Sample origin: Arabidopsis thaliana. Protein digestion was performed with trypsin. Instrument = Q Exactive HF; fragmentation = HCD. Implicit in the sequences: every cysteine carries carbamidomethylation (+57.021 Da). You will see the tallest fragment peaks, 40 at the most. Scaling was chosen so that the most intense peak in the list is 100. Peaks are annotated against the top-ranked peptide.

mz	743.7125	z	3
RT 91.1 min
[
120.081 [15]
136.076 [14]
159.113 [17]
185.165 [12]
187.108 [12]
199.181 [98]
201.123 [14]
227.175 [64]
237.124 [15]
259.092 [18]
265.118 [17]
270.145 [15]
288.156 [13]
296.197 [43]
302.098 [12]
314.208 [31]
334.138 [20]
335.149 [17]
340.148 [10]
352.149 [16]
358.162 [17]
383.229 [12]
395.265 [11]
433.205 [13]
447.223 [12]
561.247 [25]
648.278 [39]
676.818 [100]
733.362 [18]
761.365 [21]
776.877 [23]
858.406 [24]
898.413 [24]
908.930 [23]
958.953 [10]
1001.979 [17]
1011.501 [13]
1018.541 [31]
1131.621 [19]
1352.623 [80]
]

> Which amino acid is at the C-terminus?
Residue: arginine (R).

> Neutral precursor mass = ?
Neutral mass = 3 × (m/z − 1.00728) = 2228.116 Da.

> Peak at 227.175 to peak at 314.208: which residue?
The residue mass of serine (S) is 87.032, which matches the gap of 87.033.

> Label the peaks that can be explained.
335.149 y2 +CR, 561.247 y4 +PE, 648.278 y5 +S, 761.365 y6 +L, 898.413 y7 +H, 1011.501 y8 +L, 1352.623 y11 +PED, 676.818 y11^2, 733.362 y12^2 +I, 776.877 y13^2 +S, 858.406 y14^2 +Y, 908.930 y15^2 +T, 1001.979 y17^2 +SV, 227.175 b2 +IL, 314.208 b3 +S, 296.197 b3-18, 395.265 b4-18, 199.181 a2, 159.113 int. SV-28, 187.108 int. SV, 201.123 int. LS, 237.124 int. TY-28, 265.118 int. TY, 270.145 int. SVT-18, 288.156 int. SVT, 334.138 int. TYS-18, 340.148 int. EDL-18, 352.149 int. TYS, 358.162 int. EDL, 136.076 immonium Y

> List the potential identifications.
ILSVTYSIPEDLHLSPECR [0.99]